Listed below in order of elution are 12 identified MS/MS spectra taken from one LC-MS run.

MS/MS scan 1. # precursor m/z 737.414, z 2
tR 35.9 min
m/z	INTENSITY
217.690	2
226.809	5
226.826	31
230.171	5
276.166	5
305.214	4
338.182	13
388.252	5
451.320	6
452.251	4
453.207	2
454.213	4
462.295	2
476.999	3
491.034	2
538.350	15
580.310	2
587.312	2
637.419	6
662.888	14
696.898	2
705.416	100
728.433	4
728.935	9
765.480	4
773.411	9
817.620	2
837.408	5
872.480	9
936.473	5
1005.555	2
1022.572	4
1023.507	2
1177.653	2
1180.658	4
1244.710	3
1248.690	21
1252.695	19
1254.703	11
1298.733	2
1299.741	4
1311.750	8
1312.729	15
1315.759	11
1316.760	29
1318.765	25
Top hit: (tmtpro)-M(ox)QEQVSK(tmtpro) (prob. 90%)
Assigned peaks:
305.214 tag ion
451.320 y1
452.251 b1
538.350 y2
580.310 b2
637.419 y3
705.416 precursor-CH4SO^2+
765.480 y4
773.411 b4-CH4SO
837.408 b4
872.480 b5-CH4SO
936.473 b5
1005.555 y6-NH3
1022.572 y6
1023.507 b6

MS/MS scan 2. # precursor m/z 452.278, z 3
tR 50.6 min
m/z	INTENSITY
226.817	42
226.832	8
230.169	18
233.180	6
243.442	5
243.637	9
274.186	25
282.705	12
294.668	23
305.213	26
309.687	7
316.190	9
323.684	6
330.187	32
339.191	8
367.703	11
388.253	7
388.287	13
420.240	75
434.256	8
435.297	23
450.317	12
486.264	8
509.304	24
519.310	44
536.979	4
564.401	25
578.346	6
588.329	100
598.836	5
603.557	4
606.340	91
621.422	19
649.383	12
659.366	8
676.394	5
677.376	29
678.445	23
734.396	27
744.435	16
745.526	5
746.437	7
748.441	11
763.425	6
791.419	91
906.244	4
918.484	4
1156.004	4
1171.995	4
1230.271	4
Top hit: (tmtpro)-DVSAGGLK(tmtpro) (prob. 99%)
Assigned peaks:
282.705 y2^2+
305.213 tag ion
420.240 b1
519.310 b2
564.401 y2
578.346 a3
588.329 b3-H2O
606.340 b3
621.422 y3
649.383 a4
659.366 b4-H2O
677.376 b4
678.445 y4
734.396 b5
763.425 a6
791.419 b6

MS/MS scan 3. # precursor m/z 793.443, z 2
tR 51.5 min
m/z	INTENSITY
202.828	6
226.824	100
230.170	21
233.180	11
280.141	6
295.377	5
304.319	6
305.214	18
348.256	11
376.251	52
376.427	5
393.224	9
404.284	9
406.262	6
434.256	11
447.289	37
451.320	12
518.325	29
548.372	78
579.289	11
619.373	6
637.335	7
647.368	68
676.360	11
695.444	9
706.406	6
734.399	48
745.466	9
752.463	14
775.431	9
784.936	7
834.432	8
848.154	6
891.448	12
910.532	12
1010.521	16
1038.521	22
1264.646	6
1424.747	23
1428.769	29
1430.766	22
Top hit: (tmtpro)-ENGAGTGFPK(tmtpro) (prob. 99%)
Assigned peaks:
305.214 tag ion
406.262 a1
434.256 b1
451.320 y1
548.372 y2
676.360 b4
695.444 y3
752.463 y4
784.936 precursor-NH3^2+
834.432 b6
891.448 b7
910.532 y6
1010.521 a8
1038.521 b8

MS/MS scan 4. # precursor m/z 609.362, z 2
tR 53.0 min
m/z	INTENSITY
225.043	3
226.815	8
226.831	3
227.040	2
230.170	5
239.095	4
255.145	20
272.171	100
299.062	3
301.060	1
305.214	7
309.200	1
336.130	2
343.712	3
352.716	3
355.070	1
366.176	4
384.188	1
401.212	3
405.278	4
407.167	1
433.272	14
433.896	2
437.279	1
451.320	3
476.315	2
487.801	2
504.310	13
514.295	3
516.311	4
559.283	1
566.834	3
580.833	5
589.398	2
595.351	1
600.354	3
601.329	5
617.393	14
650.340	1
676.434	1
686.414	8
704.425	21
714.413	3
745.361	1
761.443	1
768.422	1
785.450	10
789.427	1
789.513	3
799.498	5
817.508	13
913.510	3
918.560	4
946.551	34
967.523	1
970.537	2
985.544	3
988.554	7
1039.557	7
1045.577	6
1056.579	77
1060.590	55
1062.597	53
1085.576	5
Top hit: (tmtpro)-QALSLEPR (prob. 99%)
Assigned peaks:
255.145 y2-NH3
272.171 y2
305.214 tag ion
384.188 y3-NH3
401.212 y3
405.278 a1
433.272 b1
476.315 a2
504.310 b2
514.295 y4
589.398 a3
600.354 precursor-H2O^2+
601.329 y5
617.393 b3
676.434 a4
686.414 b4-H2O
704.425 b4
714.413 y6
768.422 y7-NH3
785.450 y7
789.513 a5
799.498 b5-H2O
817.508 b5
918.560 a6
946.551 b6

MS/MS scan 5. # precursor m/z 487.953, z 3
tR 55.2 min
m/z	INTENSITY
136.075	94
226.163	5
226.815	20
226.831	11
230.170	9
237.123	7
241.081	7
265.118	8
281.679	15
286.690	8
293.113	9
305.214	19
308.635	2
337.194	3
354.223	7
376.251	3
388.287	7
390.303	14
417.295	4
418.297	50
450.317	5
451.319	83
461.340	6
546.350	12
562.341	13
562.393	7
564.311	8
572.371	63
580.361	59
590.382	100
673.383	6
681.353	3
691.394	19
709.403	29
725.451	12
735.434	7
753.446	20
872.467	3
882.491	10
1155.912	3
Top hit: (tmtpro)-LATYEEK(tmtpro) (prob. 98%)
Assigned peaks:
136.075 imm(Y)
226.163 y1^2+
237.123 int(TY-CO)
265.118 int(TY)
281.679 y2-H2O^2+
293.113 int(YE)
305.214 tag ion
390.303 a1
418.297 b1
451.319 y1
461.340 a2
572.371 b3-H2O
580.361 y2
590.382 b3
691.394 y3-H2O
709.403 y3
725.451 a4
735.434 b4-H2O
753.446 b4
872.467 y4
882.491 b5

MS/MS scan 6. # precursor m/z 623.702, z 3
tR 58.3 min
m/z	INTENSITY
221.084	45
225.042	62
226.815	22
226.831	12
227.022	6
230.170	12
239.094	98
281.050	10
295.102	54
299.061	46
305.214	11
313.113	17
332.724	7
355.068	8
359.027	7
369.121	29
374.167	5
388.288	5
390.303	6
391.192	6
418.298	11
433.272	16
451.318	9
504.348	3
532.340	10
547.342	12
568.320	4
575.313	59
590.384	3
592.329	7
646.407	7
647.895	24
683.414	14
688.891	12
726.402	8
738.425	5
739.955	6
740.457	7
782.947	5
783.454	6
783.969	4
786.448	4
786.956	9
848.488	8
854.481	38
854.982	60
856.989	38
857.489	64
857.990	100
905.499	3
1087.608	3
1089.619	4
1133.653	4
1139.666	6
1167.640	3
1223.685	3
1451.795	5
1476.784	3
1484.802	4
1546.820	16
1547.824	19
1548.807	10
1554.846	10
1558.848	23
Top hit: (tmtpro)-IEVTK(tmtpro)DAISER (prob. 90%)
Assigned peaks:
305.214 tag ion
374.167 y3-NH3
390.303 a1
391.192 y3
418.298 b1
547.342 b2
575.313 y5
590.384 b5^2+
646.407 b3
647.895 b6^2+
683.414 b7^2+
726.402 y10^2+
739.955 b8^2+
740.457 b8^2+ M+1
1223.685 y8
1451.795 y10

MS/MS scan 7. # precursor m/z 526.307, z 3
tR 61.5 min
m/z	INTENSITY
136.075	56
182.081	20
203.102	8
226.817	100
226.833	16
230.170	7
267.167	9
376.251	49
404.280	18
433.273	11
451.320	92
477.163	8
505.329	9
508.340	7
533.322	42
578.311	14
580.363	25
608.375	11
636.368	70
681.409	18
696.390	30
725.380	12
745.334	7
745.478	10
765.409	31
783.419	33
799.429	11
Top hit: (tmtpro)-VEYSLTEK(tmtpro) (prob. 99%)
Assigned peaks:
136.075 imm(Y)
404.280 b1
451.320 y1
505.329 a2
533.322 b2
578.311 y7-H2O^2+
580.363 y2
681.409 y3
696.390 b3
765.409 b4-H2O
783.419 b4

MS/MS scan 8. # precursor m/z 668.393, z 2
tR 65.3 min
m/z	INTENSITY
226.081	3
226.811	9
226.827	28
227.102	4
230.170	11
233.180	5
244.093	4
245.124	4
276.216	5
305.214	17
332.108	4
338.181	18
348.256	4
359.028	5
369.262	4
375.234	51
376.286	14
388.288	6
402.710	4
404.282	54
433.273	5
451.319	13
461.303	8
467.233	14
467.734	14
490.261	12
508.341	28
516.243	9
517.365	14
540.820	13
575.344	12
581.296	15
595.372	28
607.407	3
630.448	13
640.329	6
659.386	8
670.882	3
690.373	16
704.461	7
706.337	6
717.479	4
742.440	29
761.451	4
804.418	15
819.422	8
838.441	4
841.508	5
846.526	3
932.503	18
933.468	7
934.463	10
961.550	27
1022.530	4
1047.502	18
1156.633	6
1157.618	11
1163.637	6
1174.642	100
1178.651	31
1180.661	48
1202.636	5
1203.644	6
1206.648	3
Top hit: (tmtpro)-VILSEDLSR (prob. 99%)
Assigned peaks:
245.124 y2-NH3
305.214 tag ion
332.108 int(SED)
375.234 y3
376.286 a1
404.282 b1
490.261 y4
517.365 b2
630.448 b3
659.386 precursor-H2O^2+
706.337 y6
717.479 b4
819.422 y7
846.526 b5
932.503 y8
961.550 b6
Likely interfering peptide: (tmtpro)-VGNDNENLVFSGK(tmtpro) (3+), giving y1 451.319, b2 461.303, y2 508.341, b3 575.344, y3 595.372, b4 690.373, y4 742.440, b5 804.418, y5 841.508, b7 1047.502

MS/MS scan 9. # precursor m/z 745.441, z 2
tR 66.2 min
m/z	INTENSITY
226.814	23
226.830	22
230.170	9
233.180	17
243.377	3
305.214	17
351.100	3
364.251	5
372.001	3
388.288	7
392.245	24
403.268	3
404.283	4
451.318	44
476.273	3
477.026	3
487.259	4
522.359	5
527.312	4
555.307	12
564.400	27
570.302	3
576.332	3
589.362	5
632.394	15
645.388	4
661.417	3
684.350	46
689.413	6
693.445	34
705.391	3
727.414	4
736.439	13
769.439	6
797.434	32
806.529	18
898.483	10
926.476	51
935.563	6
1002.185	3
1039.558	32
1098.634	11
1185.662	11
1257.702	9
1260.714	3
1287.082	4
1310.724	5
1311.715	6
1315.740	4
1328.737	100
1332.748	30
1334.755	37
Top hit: (tmtpro)-SYEIELK(tmtpro) (prob. 99%)
Assigned peaks:
305.214 tag ion
364.251 a1
392.245 b1
451.318 y1
527.312 a2
555.307 b2
564.400 y2
684.350 b3
693.445 y3
736.439 precursor-H2O^2+
769.439 a4
797.434 b4
806.529 y4
898.483 a5
926.476 b5
935.563 y5
1039.558 b6
1098.634 y6

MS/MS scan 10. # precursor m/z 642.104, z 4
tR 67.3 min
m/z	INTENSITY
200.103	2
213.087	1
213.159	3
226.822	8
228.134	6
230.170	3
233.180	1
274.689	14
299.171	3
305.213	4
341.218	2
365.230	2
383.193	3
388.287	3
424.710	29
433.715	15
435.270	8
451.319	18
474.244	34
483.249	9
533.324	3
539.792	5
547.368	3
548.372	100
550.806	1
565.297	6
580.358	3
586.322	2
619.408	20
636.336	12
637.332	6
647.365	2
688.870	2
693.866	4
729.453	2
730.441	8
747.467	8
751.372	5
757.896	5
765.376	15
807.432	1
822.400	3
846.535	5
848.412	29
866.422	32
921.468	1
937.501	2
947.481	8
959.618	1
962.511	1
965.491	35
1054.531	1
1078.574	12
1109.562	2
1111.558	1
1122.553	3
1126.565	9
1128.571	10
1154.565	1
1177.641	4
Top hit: (tmtpro)-GLAGRPDEASQQVLGAMEK(tmtpro) (prob. 90%)
Assigned peaks:
305.213 tag ion
451.319 y1
550.806 b8^2+
580.358 y2
586.322 b9^2+
693.866 b11^2+
757.896 b12^2+
807.432 b13^2+
Likely interfering peptide: (tmtpro)-MEAETVIVQAPK(tmtpro) (3+), giving y2 548.372, b2 565.297, y3 619.408, b3 636.336, y4 747.467, b4 765.376, y5 846.535, b5 866.422, y6 959.618, b6 965.491, b7 1078.574, b8 1177.641

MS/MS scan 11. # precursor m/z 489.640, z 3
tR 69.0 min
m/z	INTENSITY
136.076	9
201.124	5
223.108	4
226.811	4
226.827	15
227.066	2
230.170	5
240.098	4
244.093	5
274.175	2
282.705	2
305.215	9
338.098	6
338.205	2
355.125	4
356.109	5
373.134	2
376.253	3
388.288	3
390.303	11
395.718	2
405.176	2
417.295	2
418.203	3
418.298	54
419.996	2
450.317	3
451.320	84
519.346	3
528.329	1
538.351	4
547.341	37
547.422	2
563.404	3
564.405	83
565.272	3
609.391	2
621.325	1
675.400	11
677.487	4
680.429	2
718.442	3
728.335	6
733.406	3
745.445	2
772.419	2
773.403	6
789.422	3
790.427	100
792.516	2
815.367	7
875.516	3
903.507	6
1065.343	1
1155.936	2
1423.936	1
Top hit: (tmtpro)-IEQDILK(tmtpro) (prob. 95%)
Assigned peaks:
244.093 int(QD)
282.705 y2^2+
305.215 tag ion
355.125 int(EQD-H2O)
373.134 int(EQD)
390.303 a1
418.298 b1
451.320 y1
519.346 a2
547.341 b2
564.405 y2
675.400 b3
677.487 y3
772.419 b4-H2O
773.403 b4-NH3
790.427 b4
792.516 y4
875.516 a5
903.507 b5

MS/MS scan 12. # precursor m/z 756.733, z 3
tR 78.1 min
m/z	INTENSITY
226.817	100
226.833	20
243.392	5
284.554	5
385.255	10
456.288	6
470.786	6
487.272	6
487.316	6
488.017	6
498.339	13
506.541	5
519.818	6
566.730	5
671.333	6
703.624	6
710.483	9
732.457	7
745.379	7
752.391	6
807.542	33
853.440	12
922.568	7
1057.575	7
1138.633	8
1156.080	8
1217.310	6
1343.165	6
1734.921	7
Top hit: (tmtpro)-M(ox)VGSGTYNSEDPLVLPIR (prob. 90%)
Assigned peaks:
385.255 y3
487.316 b2-CH4SO
498.339 y4
710.483 y6
752.391 b5
807.542 y7
853.440 b6
922.568 y8
1138.633 y10

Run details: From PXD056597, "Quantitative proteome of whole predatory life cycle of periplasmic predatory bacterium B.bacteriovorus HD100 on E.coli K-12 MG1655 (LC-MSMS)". Source species: Bdellovibrio bacteriovorus HD100. The sample: strain: HD100 and K-12 MG1655; material: cell pellet; genotype: wild type; medium: Ca/HEPES buffer. Proteolytic enzyme: trypsin. Measurements were performed with Orbitrap Fusion Lumos as the instrument.